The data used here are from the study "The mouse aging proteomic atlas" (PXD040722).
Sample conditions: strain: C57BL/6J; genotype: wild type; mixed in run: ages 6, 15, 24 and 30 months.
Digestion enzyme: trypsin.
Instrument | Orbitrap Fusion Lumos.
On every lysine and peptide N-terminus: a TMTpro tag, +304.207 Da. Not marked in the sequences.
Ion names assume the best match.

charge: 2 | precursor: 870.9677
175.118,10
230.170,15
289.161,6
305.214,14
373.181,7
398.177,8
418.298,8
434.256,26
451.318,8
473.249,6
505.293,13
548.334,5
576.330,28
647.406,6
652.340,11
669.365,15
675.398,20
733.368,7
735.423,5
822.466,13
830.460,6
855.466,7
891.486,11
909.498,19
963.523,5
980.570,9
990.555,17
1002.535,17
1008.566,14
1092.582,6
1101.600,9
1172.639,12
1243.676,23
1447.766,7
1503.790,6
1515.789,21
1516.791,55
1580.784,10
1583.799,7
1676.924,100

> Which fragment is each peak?
175.12 y1 +R
289.16 y2 +N
733.37 y6
434.26 b1 +E
505.29 b2 +A
576.33 b3 +A
675.40 b4 +V
822.47 b5 +F
909.50 b6 +S
1008.57 b7 +V
373.18 y3-NH3
473.25 y4-CH4SO
669.37 y6-CH4SO
855.47 y8-CH4SO
1002.54 y9-CH4SO
1101.60 y10-CH4SO
1172.64 y11-CH4SO
1243.68 y12-CH4SO
891.49 b6-H2O
990.56 b7-H2O
548.33 a3
647.41 a4
980.57 a7
305.21 whole tag

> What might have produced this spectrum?
EAAVFSVPVM(ox)TNR
Conf.: 99%

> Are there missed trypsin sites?
None present.

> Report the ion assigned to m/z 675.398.
The ion observed at m/z 675.398 is b4. It represents the first 4 residues (EAAV), charge 1+.

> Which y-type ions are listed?
y1, y2 and y6.

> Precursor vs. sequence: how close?
Theoretical m/z = 870.9673, thus error = +0.4 ppm.